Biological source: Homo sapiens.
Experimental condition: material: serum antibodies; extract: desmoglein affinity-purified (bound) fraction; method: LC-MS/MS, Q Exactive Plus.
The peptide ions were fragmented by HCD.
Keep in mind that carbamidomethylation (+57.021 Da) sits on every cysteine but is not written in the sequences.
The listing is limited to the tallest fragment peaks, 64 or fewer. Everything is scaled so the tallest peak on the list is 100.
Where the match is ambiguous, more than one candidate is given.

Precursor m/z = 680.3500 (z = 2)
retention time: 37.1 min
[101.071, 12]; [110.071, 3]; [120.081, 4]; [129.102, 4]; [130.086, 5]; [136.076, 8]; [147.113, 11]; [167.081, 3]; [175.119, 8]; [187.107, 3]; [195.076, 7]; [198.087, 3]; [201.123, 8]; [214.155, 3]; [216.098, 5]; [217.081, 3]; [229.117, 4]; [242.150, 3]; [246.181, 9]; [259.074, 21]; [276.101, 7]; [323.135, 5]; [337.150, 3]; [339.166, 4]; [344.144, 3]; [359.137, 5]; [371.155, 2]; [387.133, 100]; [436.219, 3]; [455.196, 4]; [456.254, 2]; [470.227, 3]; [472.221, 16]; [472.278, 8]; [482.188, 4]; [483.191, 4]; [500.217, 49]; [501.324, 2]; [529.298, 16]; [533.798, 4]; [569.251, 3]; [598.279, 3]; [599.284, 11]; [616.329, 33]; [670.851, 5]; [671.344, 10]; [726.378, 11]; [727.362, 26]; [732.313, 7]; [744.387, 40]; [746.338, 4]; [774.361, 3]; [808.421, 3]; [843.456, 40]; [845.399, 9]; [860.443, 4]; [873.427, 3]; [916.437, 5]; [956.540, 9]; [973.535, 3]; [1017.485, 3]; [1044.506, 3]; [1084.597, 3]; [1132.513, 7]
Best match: QM[+15.9949]QLVQSGPEVK (almost certain)
Mods: oxidation on M2
Chemical formula: C57H98N16O20S
Calculated mass: 1358.6864 Da
Mass error: -0.7 ppm
Explained intensity: 74%
Cleavages seen: 9 of 11
Residues the ladder does not order: Q1-M2, P9-E10
Ions assigned:
mz,ion
147.113,y1
246.181,y2
472.278,y4
529.298,y5
616.329,y6
744.387,y7
843.456,y8
956.540,y9
1084.597,y10
276.101,b2
129.102,y1-H2O
130.086,y1-NH3
726.378,y7-H2O
727.362,y7-NH3
533.798,y10-H2O++
259.074,b2-NH3
387.133,b3-NH3
500.217,b4-NH3
599.284,b5-NH3
101.071,a1
671.344,precursor-H2O++
198.087,int(QS-H2O)
201.123,int(EV-CO)
214.155,int(QL-CO)
216.098,int(QS)
229.117,int(EV)
242.150,int(QL)
371.155,int(SGPE)